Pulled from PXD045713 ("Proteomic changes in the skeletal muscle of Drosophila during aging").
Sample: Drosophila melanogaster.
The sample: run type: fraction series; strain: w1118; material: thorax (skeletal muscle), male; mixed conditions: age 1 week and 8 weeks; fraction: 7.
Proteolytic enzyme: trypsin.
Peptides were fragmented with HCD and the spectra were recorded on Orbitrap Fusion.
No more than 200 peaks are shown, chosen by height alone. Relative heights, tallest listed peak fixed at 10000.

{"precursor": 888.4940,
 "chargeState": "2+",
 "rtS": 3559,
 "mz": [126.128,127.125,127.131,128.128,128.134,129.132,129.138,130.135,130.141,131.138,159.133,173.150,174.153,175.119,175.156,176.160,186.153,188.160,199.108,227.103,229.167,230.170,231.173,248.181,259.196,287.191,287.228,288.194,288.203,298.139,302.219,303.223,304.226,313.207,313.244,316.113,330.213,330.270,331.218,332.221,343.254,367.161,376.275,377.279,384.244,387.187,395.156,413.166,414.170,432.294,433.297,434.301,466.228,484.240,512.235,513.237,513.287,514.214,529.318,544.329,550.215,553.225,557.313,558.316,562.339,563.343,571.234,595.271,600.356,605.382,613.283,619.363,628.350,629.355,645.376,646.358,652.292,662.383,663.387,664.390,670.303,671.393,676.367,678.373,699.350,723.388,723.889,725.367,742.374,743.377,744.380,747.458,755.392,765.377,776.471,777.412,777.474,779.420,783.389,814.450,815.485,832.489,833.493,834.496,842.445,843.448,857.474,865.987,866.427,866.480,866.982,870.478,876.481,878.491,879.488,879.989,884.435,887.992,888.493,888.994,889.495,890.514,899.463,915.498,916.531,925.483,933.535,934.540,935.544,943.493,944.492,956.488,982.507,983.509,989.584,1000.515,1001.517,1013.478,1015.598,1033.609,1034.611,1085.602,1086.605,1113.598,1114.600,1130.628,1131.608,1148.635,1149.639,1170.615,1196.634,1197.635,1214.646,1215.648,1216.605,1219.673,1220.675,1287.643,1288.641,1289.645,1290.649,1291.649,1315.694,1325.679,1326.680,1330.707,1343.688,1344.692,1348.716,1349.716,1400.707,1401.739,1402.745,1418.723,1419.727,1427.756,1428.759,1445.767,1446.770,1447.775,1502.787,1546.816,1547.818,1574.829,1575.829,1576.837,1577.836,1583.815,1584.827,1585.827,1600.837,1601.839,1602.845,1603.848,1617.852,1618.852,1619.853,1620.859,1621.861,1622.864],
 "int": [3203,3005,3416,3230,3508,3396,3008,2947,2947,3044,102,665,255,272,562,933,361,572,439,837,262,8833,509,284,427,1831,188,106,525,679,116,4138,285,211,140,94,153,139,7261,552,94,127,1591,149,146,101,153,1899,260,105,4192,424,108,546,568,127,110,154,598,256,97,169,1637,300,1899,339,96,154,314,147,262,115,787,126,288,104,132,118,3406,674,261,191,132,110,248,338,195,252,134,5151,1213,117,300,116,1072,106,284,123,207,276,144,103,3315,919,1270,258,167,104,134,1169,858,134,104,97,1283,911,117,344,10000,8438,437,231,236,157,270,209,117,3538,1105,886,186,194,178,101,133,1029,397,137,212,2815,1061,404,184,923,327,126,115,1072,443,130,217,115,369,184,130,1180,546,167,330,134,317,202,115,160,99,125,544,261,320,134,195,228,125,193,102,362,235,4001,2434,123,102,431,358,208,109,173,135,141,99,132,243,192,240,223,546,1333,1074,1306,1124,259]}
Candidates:
* [+229.1629]-TPEADVTGLTEGK[+229.1629] (99%)
Modified residues: a TMT 6/10/11-plex tag on the N-terminus and a TMT 6/10/11-plex tag on K13
Elemental formula: C71[13C]8H132N16[15N]2O27
Monoisotopic mass: 1774.9718 Da
Share of listed intensity explained: 83%
Bonds covered: 12 of 12
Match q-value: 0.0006
From protein: Bent, isoform F (bt, D1YSG0)
Protein positions: 3944-3956
Measured neutral mass: 1774.973 Da
What each peak is:
- reporter, 126.13
- reporter, 127.13
- reporter, 127.13
- reporter, 128.13
- reporter, 128.13
- reporter, 129.13
- reporter, 129.14
- reporter, 130.14
- reporter, 130.14
- reporter, 131.14
- internal PE-CO, 199.11
- internal PE, 227.10
- whole tag, 230.17
- whole tag 13C, 231.17
- internal PEA, 298.14
- a1, 303.22
- a1 13C, 304.23
- internal EAD, 316.11
- b1, 331.22
- b1 13C, 332.22
- y1, 376.28
- y1 13C, 377.28
- internal ADVT, 387.19
- internal PEAD, 413.17
- internal PEAD 13C, 414.17
- y2, 433.30
- y2 13C, 434.30
- internal PEADV, 512.24
- internal PEADV 13C, 513.24
- a3, 529.32
- y3-H2O, 544.33
- b3, 557.31
- b3 13C, 558.32
- y3, 562.34
- y3 13C, 563.34
- a4, 600.36
- internal PEADVT, 613.28
- b4, 628.35
- b4 13C, 629.36
- y4-H2O, 645.38
- y4-NH3, 646.36
- y4, 663.39
- y4 13C, 664.39
- y12++, 723.39
- y12++ 13C, 723.89
- b5-H2O, 725.37
- b5, 743.38
- b5 13C, 744.38
- y5, 776.47
- y5 13C, 777.47
- a6, 814.45
- y6-H2O, 815.49
- y6, 833.49
- y6 13C, 834.50
- b6, 842.45
- b6 13C, 843.45
- p-H2O++, 879.49
- p-H2O++ 13C, 879.99
- p++, 888.49
- p++ 13C, 888.99
- p++ 13C2, 889.50
- a7, 915.50
- y7-H2O, 916.53
- b7-H2O, 925.48
- y7, 934.54
- y7 13C, 935.54
- b7, 943.49
- b7 13C, 944.49
- b8-H2O, 982.51
- b8-H2O 13C, 983.51
- b8, 1000.52
- b8 13C, 1001.52
- y8-H2O, 1015.60
- y8, 1033.61
- y8 13C, 1034.61
- a9, 1085.60
- a9 13C, 1086.61
- b9, 1113.60
- b9 13C, 1114.60
- y9-H2O, 1130.63
- y9-NH3, 1131.61
- y9, 1148.64
- y9 13C, 1149.64
- b10-H2O, 1196.63
- b10-H2O 13C, 1197.64
- b10, 1214.65
- b10 13C, 1215.65
- y10, 1219.67
- y10 13C, 1220.68
- a11, 1315.69
- b11-H2O, 1325.68
- b11-H2O 13C, 1326.68
- y11-H2O, 1330.71
- b11, 1343.69
- b11 13C, 1344.69
- y11, 1348.72
- y11 13C, 1349.72
- b12, 1400.71
- y12-H2O, 1427.76
- y12-H2O 13C, 1428.76
- y12, 1445.77
- y12 13C, 1446.77
- y12 13C2, 1447.78